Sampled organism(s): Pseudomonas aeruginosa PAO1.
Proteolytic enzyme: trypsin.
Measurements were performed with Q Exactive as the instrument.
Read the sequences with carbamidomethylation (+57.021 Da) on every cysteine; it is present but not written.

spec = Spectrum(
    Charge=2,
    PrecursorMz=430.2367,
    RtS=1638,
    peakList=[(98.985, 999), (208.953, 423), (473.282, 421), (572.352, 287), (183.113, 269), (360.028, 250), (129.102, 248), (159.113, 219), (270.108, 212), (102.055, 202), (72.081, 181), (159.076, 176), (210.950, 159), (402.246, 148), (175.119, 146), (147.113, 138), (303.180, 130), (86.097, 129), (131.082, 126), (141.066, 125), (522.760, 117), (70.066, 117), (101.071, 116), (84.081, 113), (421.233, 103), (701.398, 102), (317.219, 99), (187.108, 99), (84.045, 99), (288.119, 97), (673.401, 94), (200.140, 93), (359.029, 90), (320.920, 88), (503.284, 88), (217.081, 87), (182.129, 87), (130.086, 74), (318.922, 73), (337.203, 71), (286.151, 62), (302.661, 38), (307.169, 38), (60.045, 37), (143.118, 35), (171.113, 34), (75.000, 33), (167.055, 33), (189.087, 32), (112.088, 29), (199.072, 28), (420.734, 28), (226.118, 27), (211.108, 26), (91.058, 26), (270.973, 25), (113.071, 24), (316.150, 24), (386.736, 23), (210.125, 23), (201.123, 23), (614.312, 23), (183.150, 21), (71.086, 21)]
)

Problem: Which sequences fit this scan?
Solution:
- ASEVAVQR - high, 99%

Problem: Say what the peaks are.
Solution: 473.282 y4, 572.352 y5, 270.108 b3-H2O, 102.055 Imm-E, 72.081 Imm-V, 159.076 b2, 402.246 y3, 175.119 y1, 303.180 y2, 131.082 a2, 141.066 b2-H2O, 101.071 Imm-Q, 421.233 parent-H2O(2+), 701.398 y6, 84.045 Imm-E-H2O, 288.119 b3, 286.151 y2-NH3, 60.045 Imm-S, 112.088 Imm-R-NH3, 316.150 SEV internal